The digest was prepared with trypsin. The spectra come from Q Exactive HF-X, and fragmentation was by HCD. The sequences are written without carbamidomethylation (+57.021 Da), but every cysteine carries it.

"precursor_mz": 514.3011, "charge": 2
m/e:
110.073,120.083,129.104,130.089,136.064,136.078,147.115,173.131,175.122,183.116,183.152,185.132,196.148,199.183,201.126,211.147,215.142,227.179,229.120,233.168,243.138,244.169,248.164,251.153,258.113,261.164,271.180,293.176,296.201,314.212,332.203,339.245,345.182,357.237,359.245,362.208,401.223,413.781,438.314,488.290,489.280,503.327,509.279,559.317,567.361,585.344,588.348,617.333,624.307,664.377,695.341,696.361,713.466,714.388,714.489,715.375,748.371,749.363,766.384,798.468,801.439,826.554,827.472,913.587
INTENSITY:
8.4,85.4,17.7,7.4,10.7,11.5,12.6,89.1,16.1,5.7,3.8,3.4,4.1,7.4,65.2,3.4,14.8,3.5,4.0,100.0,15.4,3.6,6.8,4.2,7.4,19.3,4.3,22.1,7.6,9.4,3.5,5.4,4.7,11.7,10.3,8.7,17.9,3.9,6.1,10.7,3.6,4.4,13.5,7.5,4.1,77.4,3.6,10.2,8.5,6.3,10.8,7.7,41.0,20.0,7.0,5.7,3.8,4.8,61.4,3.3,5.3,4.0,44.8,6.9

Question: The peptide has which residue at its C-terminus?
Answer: Arginine (R)

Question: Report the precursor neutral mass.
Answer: 1026.588 Da, where the mass equals 2 times (m/z − 1.00728).

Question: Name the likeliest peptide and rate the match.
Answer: SIIEPEIAR
How sure: almost certain, 99%

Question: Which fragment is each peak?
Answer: 173.131 [a2], 175.122 [y1], 183.116 [b2-H2O], 201.126 [b2], 293.176 [y5++], 296.201 [b3-H2O], 314.212 [b3], 359.245 [y3], 488.290 [y4], 585.344 [y5], 714.388 [y6], 827.472 [y7]
Looks chimeric with: FIAADFNTK [z=2] - 147.115 [y1], 248.164 [y2], 261.164 [b2], 332.203 [b3], 362.208 [y3], 509.279 [y4], 624.307 [y5], 695.341 [y6], 766.384 [y7]